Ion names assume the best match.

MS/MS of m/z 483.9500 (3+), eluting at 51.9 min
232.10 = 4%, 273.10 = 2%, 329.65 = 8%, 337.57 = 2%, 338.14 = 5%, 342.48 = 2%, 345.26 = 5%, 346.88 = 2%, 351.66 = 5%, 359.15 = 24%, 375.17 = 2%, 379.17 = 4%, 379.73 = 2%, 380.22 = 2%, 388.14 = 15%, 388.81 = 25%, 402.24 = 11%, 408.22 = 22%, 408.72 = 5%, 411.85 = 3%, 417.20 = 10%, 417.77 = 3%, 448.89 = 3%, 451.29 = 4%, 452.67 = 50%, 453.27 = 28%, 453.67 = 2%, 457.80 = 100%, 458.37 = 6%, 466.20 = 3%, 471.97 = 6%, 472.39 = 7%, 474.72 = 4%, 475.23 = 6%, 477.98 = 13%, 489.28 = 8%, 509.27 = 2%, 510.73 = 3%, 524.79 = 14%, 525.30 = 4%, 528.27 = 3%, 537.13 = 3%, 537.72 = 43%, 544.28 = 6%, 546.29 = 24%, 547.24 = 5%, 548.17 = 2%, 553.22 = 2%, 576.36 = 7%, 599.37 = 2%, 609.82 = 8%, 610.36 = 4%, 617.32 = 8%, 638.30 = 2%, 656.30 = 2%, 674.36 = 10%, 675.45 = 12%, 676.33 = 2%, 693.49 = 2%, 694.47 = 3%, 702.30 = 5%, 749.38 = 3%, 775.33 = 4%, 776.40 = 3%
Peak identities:
mz,ion
232.10,y2
345.26,y3
402.24,y4
489.28,y5
546.29,y6
617.32,y7
674.36,y8
775.33,y9
388.14,y9++
576.36,b3
675.45,b4
417.20,b6++
452.67,b7++
524.79,b9++
609.82,b11++
408.22,b6-H2O++
477.98,precursor-H2O+++
547.24,y6 isotope
676.33,b4 isotope
Candidate: (tmtpro)-TAVVTGAGSGIGR 0.99
Modifications: a TMTpro tag on the N-terminus; Molecular formula: C55[13C]7H109N17[15N]2O20; Bonds covered: 9 of 12; Protein match: Putative oxidoreductase (KY5_2289, A0A291Q748); Location: 11-23; Species: Streptomyces formicae; Precursor neutral mass: 1448.828 Da; Order not shown by the fragments: T1-V3, G12-R13

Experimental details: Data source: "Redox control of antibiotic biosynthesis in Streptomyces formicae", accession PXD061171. The biological material was derived from Streptomyces formicae. The sample: material: whole-cell biomass; medium: SFM agar; time: 5 days growth. Protease: trypsin. Instrument: Orbitrap Eclipse; fragmentation: CID. Fragment tolerance: 0.5 m/z.